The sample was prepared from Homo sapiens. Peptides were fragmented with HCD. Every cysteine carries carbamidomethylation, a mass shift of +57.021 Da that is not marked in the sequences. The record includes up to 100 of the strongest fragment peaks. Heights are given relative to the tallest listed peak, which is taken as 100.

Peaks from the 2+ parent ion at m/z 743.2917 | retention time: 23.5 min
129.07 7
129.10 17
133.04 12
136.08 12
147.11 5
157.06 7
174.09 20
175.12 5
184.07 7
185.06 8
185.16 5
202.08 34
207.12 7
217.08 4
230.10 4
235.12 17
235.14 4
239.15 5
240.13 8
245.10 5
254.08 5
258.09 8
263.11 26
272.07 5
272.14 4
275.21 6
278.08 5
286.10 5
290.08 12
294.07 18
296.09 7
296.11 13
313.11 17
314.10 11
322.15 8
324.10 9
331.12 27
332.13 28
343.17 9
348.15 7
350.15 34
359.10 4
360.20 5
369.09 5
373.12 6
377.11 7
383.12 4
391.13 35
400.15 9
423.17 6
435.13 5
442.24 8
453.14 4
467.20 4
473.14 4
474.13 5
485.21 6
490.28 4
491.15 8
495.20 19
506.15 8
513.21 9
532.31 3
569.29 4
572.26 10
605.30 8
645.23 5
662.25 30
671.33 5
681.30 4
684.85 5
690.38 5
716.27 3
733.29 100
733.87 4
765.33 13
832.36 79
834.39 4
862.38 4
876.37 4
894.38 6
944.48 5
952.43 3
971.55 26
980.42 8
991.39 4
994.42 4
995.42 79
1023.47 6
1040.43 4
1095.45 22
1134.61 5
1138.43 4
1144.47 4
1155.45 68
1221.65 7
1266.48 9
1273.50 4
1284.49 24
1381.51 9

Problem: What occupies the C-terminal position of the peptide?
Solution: D, aspartate.

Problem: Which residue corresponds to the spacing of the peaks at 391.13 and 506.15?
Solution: Observed difference: 115.02. Matching residue: aspartate (D). Residue mass: 115.03.

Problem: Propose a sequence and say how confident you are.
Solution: NSECYVARDPCD - 0.99

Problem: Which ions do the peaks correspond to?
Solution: 133.04 immonium C(cam), 136.08 immonium Y, 174.09 a2, 184.07 b2-H2O, 185.06 b2-NH3, 202.08 b2, 217.08 internal SE, 230.10 internal PC-CO, 258.09 internal PC, 272.07 internal EC-H2O, 272.14 internal RD, 290.08 internal EC, 294.07 y2, 296.11 internal CY-CO, 313.11 b3-H2O, 314.10 b3-NH3, 324.10 internal CY, 331.12 b3, 343.17 internal ARD, 359.10 internal SEC-H2O, 373.12 y3-H2O, 377.11 internal SEC, 391.13 y3, 423.17 internal CYV, 435.13 internal ECY-H2O, 442.24 internal VARD, 453.14 internal ECY, 473.14 b4-H2O, 474.13 b4-NH3, 490.28 internal YVAR, 491.15 b4, 506.15 y4, 645.23 y5-NH3, 662.25 y5, 716.27 y6-NH3, 733.29 y6, 832.36 y7, 952.43 a8, 980.42 b8, 995.42 y8, 1095.45 b9, 1138.43 y9-NH3, 1155.45 y9, 1266.48 y10-H2O, 1284.49 y10